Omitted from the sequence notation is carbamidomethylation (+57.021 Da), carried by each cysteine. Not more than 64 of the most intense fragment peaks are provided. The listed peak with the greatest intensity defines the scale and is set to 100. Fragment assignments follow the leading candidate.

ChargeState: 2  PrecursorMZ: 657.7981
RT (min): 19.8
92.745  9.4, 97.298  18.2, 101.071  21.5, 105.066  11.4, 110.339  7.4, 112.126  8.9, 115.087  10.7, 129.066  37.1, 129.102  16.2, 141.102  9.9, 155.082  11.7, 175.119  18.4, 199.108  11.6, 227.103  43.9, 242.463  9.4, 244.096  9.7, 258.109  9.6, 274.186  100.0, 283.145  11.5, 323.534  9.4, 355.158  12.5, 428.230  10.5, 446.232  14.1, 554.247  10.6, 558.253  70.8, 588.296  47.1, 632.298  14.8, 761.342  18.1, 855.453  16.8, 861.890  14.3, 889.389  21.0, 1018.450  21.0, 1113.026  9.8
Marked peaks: [(274.186, "y2"), (558.253, "y10^2"), (227.103, "internal PE"), (129.066, "b2"), (101.071, "a2"), (889.389, "y8"), (1018.450, "y9"), (175.119, "y1"), (761.342, "y7"), (632.298, "y6"), (446.232, "y4"), (355.158, "internal PEQ"), (199.108, "internal PE-CO"), (554.247, "b6"), (428.230, "y4-H2O"), (258.109, "internal EQ")]
Peptide candidates:
1. AGAPEQEADGDVR	0.99
Mods: none; Chemical formula: C52H83N17O23; Calculated monoisotopic mass: 1313.5848 Da; Cleavages seen: 9 of 12; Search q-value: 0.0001; Protein match: SWI2/SNF2-containing protein RAD16 (TGGT1_226440, S7UXH9); Protein's organism: Toxoplasma gondii

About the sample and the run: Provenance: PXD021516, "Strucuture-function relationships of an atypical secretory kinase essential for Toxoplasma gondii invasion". The biological material was derived from Toxoplasma gondii GT1. Toxoplasma gondii tachyzoites with the rhoptry kinase RON13 knocked down were compared with parental parasites. RON4 was immunoprecipitated and analysed by mass spectrometry to study the RON complex. The study aims to show how RON13 affects phosphorylation and invasion. RON4 immunoprecipitate run into SDS-PAGE gel, in-gel trypsin digestion, nanoLC (Easy nLC 1000, C18) on Q Exactive Plus Orbitrap. Peptides were generated by digestion with trypsin. The mass spectrometer was Q Exactive Plus.